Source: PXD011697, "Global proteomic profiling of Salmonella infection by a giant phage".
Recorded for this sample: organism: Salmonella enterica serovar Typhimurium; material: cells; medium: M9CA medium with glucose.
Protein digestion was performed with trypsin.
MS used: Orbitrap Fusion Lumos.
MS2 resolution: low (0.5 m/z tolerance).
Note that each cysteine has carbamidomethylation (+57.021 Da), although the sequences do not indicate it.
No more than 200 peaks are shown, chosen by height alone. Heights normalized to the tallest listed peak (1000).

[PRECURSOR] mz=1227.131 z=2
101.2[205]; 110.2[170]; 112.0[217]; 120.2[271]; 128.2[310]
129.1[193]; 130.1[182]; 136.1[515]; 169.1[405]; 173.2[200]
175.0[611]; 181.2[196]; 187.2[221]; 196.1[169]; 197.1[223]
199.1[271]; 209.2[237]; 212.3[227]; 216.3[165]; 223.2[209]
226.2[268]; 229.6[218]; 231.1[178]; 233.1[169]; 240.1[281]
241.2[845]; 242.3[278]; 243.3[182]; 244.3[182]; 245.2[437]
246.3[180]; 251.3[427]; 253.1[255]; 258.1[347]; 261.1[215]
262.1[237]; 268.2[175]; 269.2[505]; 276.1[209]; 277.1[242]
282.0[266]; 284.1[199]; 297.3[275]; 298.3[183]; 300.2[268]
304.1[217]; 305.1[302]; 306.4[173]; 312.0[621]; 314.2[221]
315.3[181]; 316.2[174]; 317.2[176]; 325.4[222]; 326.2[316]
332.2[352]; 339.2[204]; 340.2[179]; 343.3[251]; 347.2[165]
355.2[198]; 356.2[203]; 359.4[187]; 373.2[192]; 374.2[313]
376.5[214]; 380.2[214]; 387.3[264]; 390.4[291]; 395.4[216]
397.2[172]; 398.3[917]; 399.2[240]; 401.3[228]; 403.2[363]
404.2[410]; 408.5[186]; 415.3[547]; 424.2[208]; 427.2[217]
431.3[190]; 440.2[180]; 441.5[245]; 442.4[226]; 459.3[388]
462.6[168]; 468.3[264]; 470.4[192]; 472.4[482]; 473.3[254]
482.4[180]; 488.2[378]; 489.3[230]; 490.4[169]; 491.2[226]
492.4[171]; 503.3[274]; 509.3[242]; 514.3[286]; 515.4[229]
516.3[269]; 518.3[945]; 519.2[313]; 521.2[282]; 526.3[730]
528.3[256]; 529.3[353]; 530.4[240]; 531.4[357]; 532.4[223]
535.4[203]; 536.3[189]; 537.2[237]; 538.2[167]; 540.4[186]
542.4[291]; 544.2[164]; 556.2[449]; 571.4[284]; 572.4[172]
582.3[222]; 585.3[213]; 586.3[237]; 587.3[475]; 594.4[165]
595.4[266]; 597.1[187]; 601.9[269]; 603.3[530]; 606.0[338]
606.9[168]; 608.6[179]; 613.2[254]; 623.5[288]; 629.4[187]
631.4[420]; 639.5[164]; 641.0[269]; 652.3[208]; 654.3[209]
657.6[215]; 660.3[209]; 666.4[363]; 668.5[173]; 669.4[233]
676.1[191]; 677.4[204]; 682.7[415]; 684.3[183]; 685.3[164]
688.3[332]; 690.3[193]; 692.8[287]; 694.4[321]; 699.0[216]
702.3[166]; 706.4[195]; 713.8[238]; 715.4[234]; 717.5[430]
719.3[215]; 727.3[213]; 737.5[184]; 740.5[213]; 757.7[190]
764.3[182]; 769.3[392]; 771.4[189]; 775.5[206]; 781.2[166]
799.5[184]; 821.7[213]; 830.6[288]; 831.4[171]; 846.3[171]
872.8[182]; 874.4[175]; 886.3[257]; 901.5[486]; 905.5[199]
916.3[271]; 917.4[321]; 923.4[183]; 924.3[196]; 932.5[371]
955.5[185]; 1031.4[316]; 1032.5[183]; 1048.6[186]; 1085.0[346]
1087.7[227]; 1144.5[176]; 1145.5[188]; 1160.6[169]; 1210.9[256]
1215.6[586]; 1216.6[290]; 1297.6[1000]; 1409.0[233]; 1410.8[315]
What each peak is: 175.0 = y1 +R, 403.2 = y3 +LD, 603.3 = y5 +AE, 717.5 = y6 +N, 901.5 = y8 +AL, 1297.6 = y12, 1410.8 = y13 +L, 269.2 = b2 +(ac)-LL, 398.3 = b3 +E, 526.3 = b4 +Q, 694.4 = b6 +PA, 514.3 = y4-H2O, 586.3 = y5-NH3, 251.3 = b2-H2O, 380.2 = b3-H2O, 509.3 = b4-NH3, 677.4 = b6-NH3, 128.2 = a1, 241.2 = a2, 666.4 = a6, 136.1 = immonium Y, 399.2 = b3 isotope
Ranking: {"(ac)-LLEQPAYADLPIADALNAELDR": "90%"}
Theoretical neutral mass: 2452.2486 Da